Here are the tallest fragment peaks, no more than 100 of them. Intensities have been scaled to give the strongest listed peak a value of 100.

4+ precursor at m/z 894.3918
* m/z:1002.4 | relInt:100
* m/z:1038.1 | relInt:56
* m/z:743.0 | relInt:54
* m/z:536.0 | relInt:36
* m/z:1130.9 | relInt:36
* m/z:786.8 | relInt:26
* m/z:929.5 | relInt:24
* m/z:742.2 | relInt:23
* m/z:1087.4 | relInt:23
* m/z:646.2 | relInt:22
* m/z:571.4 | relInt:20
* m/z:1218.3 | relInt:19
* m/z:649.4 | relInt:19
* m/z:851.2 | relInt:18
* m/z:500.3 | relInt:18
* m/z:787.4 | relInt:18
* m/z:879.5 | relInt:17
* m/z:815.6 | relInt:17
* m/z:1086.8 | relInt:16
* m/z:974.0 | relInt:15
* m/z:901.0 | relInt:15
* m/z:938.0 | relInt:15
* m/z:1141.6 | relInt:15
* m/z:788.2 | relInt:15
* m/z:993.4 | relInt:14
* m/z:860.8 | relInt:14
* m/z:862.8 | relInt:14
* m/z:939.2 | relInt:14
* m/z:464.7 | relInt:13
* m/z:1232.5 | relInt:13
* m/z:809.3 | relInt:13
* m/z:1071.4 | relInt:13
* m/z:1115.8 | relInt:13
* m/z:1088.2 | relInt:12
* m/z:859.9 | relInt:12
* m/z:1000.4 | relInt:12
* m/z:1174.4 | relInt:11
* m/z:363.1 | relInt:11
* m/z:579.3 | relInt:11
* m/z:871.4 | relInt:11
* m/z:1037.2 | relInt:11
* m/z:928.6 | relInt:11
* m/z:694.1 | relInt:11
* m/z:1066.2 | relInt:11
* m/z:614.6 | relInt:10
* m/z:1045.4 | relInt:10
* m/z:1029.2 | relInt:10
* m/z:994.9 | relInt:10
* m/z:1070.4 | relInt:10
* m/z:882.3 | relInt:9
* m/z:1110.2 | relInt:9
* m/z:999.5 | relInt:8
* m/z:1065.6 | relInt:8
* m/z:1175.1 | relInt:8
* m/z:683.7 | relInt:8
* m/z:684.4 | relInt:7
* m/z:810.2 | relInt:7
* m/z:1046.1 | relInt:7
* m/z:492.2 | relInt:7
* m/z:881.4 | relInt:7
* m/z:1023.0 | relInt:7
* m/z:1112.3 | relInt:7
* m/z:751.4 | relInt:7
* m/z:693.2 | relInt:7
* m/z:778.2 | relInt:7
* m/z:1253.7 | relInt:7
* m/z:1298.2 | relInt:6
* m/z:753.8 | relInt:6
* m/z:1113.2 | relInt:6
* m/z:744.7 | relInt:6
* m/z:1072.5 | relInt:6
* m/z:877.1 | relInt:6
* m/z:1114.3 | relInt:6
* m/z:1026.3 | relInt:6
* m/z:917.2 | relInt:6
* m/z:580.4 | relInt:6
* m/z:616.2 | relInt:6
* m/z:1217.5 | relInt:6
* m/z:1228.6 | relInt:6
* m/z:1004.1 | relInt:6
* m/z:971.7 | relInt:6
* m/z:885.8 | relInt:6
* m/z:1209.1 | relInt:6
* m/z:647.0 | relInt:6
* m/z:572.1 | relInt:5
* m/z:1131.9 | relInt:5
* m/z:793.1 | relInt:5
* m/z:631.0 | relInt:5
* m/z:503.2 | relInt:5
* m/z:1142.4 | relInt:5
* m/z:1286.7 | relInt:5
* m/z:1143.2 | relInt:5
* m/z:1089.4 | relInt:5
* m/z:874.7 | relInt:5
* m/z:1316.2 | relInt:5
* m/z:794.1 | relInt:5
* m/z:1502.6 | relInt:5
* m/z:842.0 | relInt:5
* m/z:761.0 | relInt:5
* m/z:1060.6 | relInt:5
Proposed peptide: (+229.16)-TDEAPQGAAASSSVAGAVGMTTSGESESDDSEMGR (high)
Modified residues: a TMT 6/10/11-plex tag on the N-terminus | Formula: C137[13C]4H229N40[15N]O63S2 | Precursor error: -3.9 ppm | Share of listed intensity explained: 33% | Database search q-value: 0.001 | Neutral mass: 3573.538 Da | Order taken from the database: T1-A4, P5-Q6, G7-A8, S13-A15, G16-A17, V18-G19, T22-E25, S26-S28, M33-R35
Peak annotations: y3 363.1, y4 492.2, y5 579.3, y6 694.1, y7 809.3, y10 1112.3, y16^2+ 859.9, y18^2+ 938.0, y20^2+ 1002.4, y23^2+ 1130.9, y24^2+ 1174.4, y25^2+ 1217.5, b4 646.2, b6 871.4, b8 999.5, b9 1070.4, b9^2+ 536.0, b10 1141.6, b11 1228.6, b20^2+ 994.9, b21^2+ 1045.4, b25^2+ 1232.5, y22^2+ or b22-H2O^2+ 1086.8, b4 isotope 647.0, y7 isotope 810.2

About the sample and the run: Sampled organism(s): Homo sapiens. Sample conditions: material: nuclear lysate; extract: streptavidin enrichment of biotin-tagged chromatin proteins. Proteins were subjected to digestion with trypsin. MS instrument: LTQ Orbitrap | fragmentation: CID. Fragment m/z values are accurate only to about 0.5.